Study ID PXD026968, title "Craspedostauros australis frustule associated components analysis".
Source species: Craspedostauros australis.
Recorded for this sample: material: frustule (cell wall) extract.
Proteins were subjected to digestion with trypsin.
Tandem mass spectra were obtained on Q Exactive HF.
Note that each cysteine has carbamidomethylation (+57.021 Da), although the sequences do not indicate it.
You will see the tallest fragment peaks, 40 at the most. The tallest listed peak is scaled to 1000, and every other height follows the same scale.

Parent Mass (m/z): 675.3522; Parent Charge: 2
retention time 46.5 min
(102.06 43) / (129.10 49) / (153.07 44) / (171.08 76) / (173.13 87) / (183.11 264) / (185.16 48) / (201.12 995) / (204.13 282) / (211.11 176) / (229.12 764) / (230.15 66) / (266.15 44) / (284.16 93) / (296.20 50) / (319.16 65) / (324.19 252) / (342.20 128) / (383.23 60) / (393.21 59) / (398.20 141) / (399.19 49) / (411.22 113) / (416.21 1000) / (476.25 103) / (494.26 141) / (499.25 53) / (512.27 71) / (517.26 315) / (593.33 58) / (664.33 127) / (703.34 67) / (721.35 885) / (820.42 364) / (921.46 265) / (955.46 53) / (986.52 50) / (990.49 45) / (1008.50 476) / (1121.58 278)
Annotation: a_1 = 102.06, y_1-H2O = 129.10, a_2 = 201.12, y_2 = 204.13, b_2-H2O = 211.11, b_2 = 229.12, y_3 = 319.16, b_3-H2O = 324.19, b_3 = 342.20, y_4-H2O = 398.20, y_4-NH3 = 399.19, b_4-H2O = 411.22, y_4 = 416.21, y_5-H2O = 499.25, b_5-H2O = 512.27, y_5 = 517.26, y_6 = 664.33, y_7-H2O = 703.34, y_7 = 721.35, y_8 = 820.42, y_9 = 921.46, y_10-H2O = 990.49, y_10 = 1008.50, y_11 = 1121.58
Suggested sequence: EVLSTVGFTPDGK (confidence 99%)
Chemical formula: C60H96N14O21
Precursor mass error: +1.8 ppm
Share of listed intensity explained: 84%
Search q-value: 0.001
Protein match: ABC transporter domain-containing protein (CAUS1442_LOCUS6980, A0A7R9WTB6)
Protein positions: 428-440
Species: Craspedostauros australis
Observed mass: 1348.690 Da